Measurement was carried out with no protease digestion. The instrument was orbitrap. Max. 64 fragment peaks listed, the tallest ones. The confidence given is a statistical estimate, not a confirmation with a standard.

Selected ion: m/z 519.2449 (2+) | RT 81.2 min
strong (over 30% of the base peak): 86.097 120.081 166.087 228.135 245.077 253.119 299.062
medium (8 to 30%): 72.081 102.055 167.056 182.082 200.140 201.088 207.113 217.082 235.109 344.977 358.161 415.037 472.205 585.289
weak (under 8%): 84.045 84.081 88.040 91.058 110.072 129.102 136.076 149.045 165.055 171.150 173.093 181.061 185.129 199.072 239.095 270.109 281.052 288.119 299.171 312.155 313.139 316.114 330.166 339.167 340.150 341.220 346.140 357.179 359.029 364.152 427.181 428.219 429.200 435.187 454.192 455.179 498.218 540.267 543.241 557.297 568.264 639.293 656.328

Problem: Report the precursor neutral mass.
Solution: The neutral mass is 1036.475 Da, from (m/z − 1.00728) × 2.

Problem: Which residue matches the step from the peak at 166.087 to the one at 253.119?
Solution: Gap 87.032: serine (S), residue mass 87.032.

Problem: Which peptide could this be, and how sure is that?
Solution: DEINIAESF 99%

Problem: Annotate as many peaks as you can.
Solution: imm. E-H2O = 84.045, imm. L/I = 86.097, a1 = 88.040, imm. E = 102.055, imm. F = 120.081, y1 = 166.087, internal AE-CO = 173.093, internal IA = 185.129, internal IN-CO = 200.140, internal AE = 201.088, a2 = 217.082, internal IN = 228.135, y2-H2O = 235.109, b2 = 245.077, y2 = 253.119, internal AES-H2O = 270.109, internal AES = 288.119, internal NIA = 299.171, a3 = 330.166, internal EIN-H2O = 339.167, b3-H2O = 340.150, internal INI = 341.220, internal EIN = 357.179, b3 = 358.161, y3-H2O = 364.152, y4-H2O = 435.187, b4-H2O = 454.192, b4-NH3 = 455.179, b4 = 472.205, a5 = 557.297, b5-NH3 = 568.264, b5 = 585.289, b6 = 656.328

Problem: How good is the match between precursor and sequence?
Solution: A theoretical m/z of 519.2429 puts the error at +3.8 ppm.

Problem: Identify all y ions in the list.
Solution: y1 and y2.

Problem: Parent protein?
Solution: Oligophrenin-1 (OPHN1, O60890), residues 79 to 87.

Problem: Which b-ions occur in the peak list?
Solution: b2, b3, b4, b5 and b6.